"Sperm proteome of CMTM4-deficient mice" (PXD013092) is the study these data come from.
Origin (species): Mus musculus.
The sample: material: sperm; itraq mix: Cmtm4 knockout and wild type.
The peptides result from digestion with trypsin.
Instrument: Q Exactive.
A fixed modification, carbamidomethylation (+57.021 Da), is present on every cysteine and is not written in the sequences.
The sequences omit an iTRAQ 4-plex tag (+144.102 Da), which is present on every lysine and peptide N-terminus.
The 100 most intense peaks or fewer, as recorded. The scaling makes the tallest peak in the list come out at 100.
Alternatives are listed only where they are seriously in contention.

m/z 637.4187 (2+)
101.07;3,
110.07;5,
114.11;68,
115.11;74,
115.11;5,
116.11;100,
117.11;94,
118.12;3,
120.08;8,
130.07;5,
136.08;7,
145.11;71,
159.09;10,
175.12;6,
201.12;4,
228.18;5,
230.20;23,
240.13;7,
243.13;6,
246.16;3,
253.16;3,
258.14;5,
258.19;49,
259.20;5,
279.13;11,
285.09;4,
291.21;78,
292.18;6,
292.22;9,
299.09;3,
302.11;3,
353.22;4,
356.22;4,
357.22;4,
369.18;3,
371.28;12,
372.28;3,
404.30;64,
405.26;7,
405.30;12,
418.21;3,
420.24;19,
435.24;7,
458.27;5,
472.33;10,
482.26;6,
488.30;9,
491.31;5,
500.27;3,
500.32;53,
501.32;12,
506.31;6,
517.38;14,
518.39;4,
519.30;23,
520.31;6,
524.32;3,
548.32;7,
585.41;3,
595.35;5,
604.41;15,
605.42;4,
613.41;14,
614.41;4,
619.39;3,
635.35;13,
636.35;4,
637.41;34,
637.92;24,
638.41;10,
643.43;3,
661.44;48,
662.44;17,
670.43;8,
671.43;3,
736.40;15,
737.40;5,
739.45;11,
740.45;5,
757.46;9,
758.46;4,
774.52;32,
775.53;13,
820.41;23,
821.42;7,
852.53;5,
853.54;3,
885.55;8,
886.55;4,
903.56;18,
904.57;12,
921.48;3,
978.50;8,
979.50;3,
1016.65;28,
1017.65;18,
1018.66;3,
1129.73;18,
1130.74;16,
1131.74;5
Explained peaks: reporter ion 114.11 | reporter ion 115.11 | reporter ion 115.11 | reporter ion 116.11 | reporter ion 117.11 | reporter ion isotope 118.12 | intact tag 145.11 | int. SI 201.12 | a(1) 230.20 | int. LGS-H2O 240.13 | int. LE 243.13 | int. LGS 258.14 | b(1) 258.19 | b(1) isotope 259.20 | y(1) 291.21 | y(1) isotope 292.22 | int. LEL 356.22 | b(2) 371.28 | b(2) isotope 372.28 | y(2) 404.30 | y(2) isotope 405.30 | a(3) 472.33 | b(3) 500.32 | b(3) isotope 501.32 | y(3) 517.38 | y(3) isotope 518.39 | a(4) 585.41 | y(4) 604.41 | y(4) isotope 605.42 | b(4) 613.41 | b(4) isotope 614.41 | y(5)-H2O 643.43 | y(5) 661.44 | y(5) isotope 662.44 | b(5) 670.43 | b(5) isotope 671.43 | b(6)-H2O 739.45 | b(6)-H2O isotope 740.45 | b(6) 757.46 | b(6) isotope 758.46 | y(6) 774.52 | y(6) isotope 775.53 | b(7)-H2O 852.53 | b(7)-H2O isotope 853.54 | y(7)-H2O 885.55 | y(7)-H2O isotope 886.55 | y(7) 903.56 | y(7) isotope 904.57 | y(8) 1016.65 | y(8) isotope 1017.65 | y(8) 2nd isotope 1018.66
First choice: ILELGSILK [high, 99%]
Modified residues: only the fixed ones; Precursor mass error: -2.5 ppm; Explained intensity: 73%; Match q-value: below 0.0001; Protein match: Armadillo-like helical domain containing 2 (Armh2, A0A286YCZ6)